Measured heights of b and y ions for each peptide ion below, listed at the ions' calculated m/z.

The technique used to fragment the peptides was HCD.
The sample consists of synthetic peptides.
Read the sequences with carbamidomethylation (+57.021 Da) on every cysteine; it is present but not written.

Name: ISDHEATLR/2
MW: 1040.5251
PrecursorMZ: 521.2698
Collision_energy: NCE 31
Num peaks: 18
175.119 12 y1
201.123 7 b2
288.203 3 y2
316.150 1 b3
363.698 49 y6++
389.251 5 y3
421.212 34 y7++
453.209 7 b4
460.288 28 y4
464.728 100 y8++
582.252 8 b5
589.330 35 y5
653.289 2 b6
726.389 16 y6
754.337 3 b7
841.416 16 y7
867.421 1 b8
928.448 18 y8

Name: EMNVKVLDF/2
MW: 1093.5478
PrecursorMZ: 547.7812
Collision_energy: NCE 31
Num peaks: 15
166.086 100 y1
261.090 13 b2
281.113 62 y2
375.133 15 b3
394.197 4 y3
474.202 5 b4
493.266 2 y4
602.297 2 b5
621.361 44 y5
701.365 11 b6
720.429 14 y6
814.449 8 b7
834.472 28 y7
929.476 10 b8
965.512 2 y8

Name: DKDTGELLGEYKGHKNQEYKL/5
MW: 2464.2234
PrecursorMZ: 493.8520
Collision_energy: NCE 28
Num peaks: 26
132.102 6 y1
244.129 2 b2
260.197 3 y2
323.638 3 b6++
359.156 3 b3
380.180 2 b7++
423.260 3 y3
436.722 1 b8++
460.204 4 b4
461.753 3 y7++
469.917 7 y11+++
512.932 2 y12+++
517.225 10 b5
531.939 100 y13+++
558.793 4 y9++
569.634 69 y14+++
607.328 18 y15+++
622.841 3 y10++
646.268 29 b6
680.361 1 y5
704.373 7 y11++
759.352 17 b7
768.894 3 y12++
794.404 3 y6
797.405 21 y13++
853.947 4 y14++

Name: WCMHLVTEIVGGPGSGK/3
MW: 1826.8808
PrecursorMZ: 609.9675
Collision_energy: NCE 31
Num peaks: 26
147.113 2 y1
204.134 4 y2
223.124 2 y5++
291.166 3 y3
329.680 7 y8++
347.117 2 b2
364.654 2 b5++
414.188 2 b6++
445.241 17 y5
464.712 3 b7++
502.262 20 y6
529.233 16 b8++
559.283 100 y7
585.775 4 b9++
615.217 6 b4
658.352 52 y8
728.301 10 b5
771.436 17 y9
821.408 3 y16++
827.369 14 b6
900.479 4 y10
928.417 4 b7
1001.526 7 y11
1057.459 33 b8
1100.595 2 y12
1170.543 15 b9

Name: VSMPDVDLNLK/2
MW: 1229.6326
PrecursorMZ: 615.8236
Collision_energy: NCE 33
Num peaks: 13
147.113 7 y1
187.108 25 b2
260.197 5 y2
374.240 15 y3
457.253 83 y8++
487.324 19 y4
522.773 8 y9++
602.351 17 y5
701.419 25 y6
816.446 28 y7
913.499 100 y8
1044.539 8 y9
1131.571 8 y10

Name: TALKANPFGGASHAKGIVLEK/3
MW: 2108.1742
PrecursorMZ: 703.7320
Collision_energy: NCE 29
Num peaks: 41
147.113 27 y1
173.092 33 b2
276.155 18 y2
286.176 14 b3
348.706 5 b7++
389.239 18 y3
414.271 9 b4
450.751 2 b9++
485.308 20 b5
488.308 9 y4
497.806 14 y9++
541.322 9 y10++
558.296 2 b12++
576.840 3 y11++
599.351 30 b6
605.351 3 y12++
626.825 6 b13++
633.862 12 y13++
658.413 14 y6
662.344 8 b14++
707.396 9 y14++
726.391 6 b15++
754.902 3 b16++
755.922 100 y15++
786.508 14 y7
811.444 11 b17++
812.944 42 y16++
843.472 3 b8
848.462 100 y17++
857.545 15 y8
860.978 14 b18++
900.494 3 b9
912.510 39 y18++
917.520 9 b19++
957.515 5 b10
969.052 12 y19++
982.042 14 b20++
994.604 5 y9
1081.636 6 y10
1115.584 5 b12
1266.716 8 y13

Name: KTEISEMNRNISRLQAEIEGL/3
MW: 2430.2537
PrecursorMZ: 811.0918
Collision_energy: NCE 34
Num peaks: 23
132.102 54 y1
189.123 60 y2
230.150 14 b2
318.166 4 y3
359.193 8 b3
472.277 4 b4
759.388 4 y7
780.402 4 b13++
806.942 4 y14++
836.944 8 b14++
900.973 4 b15++
936.491 4 b16++
936.983 30 y16++
980.499 54 y17++
1001.013 48 b17++
1037.042 44 y18++
1057.555 14 b18++
1101.563 78 y19++
1115.605 6 y10
1122.076 24 b19++
1150.587 14 b20++
1152.087 100 y20++
1342.733 4 y12